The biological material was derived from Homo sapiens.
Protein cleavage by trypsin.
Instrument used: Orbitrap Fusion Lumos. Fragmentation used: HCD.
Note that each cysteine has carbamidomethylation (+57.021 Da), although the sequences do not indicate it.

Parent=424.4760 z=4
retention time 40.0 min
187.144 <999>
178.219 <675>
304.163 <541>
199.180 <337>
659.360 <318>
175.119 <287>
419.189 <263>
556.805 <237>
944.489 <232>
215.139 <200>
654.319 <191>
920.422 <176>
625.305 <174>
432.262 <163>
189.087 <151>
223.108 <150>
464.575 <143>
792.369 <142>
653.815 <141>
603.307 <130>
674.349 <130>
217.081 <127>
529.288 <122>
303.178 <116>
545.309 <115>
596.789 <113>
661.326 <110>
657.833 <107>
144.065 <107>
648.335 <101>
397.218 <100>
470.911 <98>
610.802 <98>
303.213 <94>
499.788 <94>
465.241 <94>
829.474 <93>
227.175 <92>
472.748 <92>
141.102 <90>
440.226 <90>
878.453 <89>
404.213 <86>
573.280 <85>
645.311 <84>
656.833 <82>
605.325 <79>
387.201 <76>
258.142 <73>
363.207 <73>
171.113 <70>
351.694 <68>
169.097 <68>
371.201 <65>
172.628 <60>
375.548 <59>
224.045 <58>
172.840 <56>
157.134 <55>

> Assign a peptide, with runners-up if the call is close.
TIAPGK(gg)THTAAIDER, very high

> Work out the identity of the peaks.
ion	m/z
y1 +R	175.119
y2 +E	304.163
y3 +D	419.189
y5 +AI	603.307
y6 +A	674.349
y11(2+)	656.833
b2 +TI	215.139
b13(3+)	464.575
a2	187.144
int PGK(gg)	397.218

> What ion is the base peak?
Peak m/z 187.144 -> a2: the first 2 residues (TI), charge 1+, minus CO.

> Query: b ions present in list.
b2 and b13.

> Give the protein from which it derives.
Serine/threonine-protein kinase Nek9 (NEK9, Q8TD19), residues 601 to 615.